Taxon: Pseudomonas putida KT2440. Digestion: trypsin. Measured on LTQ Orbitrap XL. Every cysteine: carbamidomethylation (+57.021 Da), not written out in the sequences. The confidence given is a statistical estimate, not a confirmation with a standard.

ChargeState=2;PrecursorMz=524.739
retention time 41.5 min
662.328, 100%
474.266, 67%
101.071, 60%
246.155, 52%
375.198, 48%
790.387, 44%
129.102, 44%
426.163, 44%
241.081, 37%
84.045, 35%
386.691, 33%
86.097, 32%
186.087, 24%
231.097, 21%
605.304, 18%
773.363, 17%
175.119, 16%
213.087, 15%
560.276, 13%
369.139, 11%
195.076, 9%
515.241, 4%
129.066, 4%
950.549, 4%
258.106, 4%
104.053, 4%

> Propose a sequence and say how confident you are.
EEQGMVEAR (very strong, 99%)

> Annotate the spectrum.
| m/z | ion |
|---|---|
| 84.045 | imm. E-H2O |
| 101.071 | imm. Q |
| 104.053 | imm. M |
| 175.119 | y1 |
| 186.087 | int(QG) |
| 231.097 | a2 |
| 241.081 | b2-H2O |
| 246.155 | y2 |
| 258.106 | int(EQ) |
| 369.139 | b3-H2O |
| 375.198 | y3 |
| 386.691 | y7-H2O^2+ |
| 426.163 | b4-H2O |
| 474.266 | y4 |
| 605.304 | y5 |
| 662.328 | y6 |
| 773.363 | y7-NH3 |
| 790.387 | y7 |